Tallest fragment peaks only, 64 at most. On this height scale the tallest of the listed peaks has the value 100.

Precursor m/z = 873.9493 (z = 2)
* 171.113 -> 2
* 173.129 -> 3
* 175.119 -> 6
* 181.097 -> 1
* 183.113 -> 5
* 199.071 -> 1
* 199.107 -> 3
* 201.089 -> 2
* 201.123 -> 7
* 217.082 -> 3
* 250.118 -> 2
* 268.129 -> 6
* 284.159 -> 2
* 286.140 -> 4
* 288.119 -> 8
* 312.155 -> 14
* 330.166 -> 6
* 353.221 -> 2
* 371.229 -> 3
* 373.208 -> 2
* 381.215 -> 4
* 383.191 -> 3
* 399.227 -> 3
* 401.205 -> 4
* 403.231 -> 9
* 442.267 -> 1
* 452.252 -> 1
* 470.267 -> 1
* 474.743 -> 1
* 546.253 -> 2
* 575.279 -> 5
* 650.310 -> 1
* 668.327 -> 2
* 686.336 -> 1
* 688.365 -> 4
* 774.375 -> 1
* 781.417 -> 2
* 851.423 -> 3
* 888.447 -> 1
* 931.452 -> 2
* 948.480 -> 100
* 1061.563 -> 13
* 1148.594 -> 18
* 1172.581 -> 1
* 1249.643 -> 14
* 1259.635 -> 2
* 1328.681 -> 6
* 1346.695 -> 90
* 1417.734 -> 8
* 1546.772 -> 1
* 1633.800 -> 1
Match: LSEAPTSLPYLGDLDR, secure, 99%
PTMs: none
Theoretical neutral mass: 1745.8836 Da
Intensity explained: 94%
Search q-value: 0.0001
Protein match: GAS2-like protein pickled eggs (LOC113494588, A0A7E5VKK4)
Residues: 351-366
Order taken from the database: G12-D13, L14-D15
Annotated peaks:
* 171.113 -> 2 internal-LG
* 173.129 -> 3 a_2
* 175.119 -> 6 y_1
* 181.097 -> 1 internal-PT-H2O
* 183.113 -> 5 b_2-H2O
* 199.071 -> 1 internal-SE-H2O
* 199.107 -> 3 internal-PT
* 201.089 -> 2 internal-EA
* 201.123 -> 7 b_2
* 217.082 -> 3 internal-SE
* 250.118 -> 2 ?
* 268.129 -> 6 internal-PTS-H2O
* 284.159 -> 2 ?
* 286.140 -> 4 internal-PTS
* 288.119 -> 8 internal-SEA
* 312.155 -> 14 b_3-H2O
* 330.166 -> 6 b_3
* 353.221 -> 2 ?
* 371.229 -> 3 ?
* 373.208 -> 2 a_4
* 381.215 -> 4 ?
* 383.191 -> 3 b_4-H2O
* 399.227 -> 3 internal-PTSL
* 401.205 -> 4 b_4
* 403.231 -> 9 y_3
* 442.267 -> 1 ?
* 452.252 -> 1 ?
* 470.267 -> 1 ?
* 474.743 -> 1 y_8^2
* 546.253 -> 2 internal-PYLGD
* 575.279 -> 5 y_5
* 650.310 -> 1 ?
* 668.327 -> 2 b_7-H2O
* 686.336 -> 1 b_7
* 688.365 -> 4 y_6
* 774.375 -> 1 ?
* 781.417 -> 2 b_8-H2O
* 851.423 -> 3 y_7
* 888.447 -> 1 ?
* 931.452 -> 2 y_8-NH3
* 948.480 -> 100 y_8
* 1061.563 -> 13 y_9
* 1148.594 -> 18 y_10
* 1172.581 -> 1 ?
* 1249.643 -> 14 y_11
* 1259.635 -> 2 ?
* 1328.681 -> 6 y_12-H2O
* 1346.695 -> 90 y_12
* 1417.734 -> 8 y_13
* 1546.772 -> 1 y_14
* 1633.800 -> 1 y_15

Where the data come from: Species in the dataset: Spodoptera frugiperda and Trichoplusia ni. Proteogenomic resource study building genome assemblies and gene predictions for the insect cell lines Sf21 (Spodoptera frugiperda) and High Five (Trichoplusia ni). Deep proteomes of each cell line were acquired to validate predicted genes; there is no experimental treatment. Sample details: strain: High Five; material: cells; extract: tryptic peptides, high pH reversed-phase prefractionated; method: MaxQuant Andromeda peak list, HCD FTMS. The proteins were cleaved with trypsin. Multiply charged fragments may be listed at their singly charged m/z, since the data were charge-deconvoluted.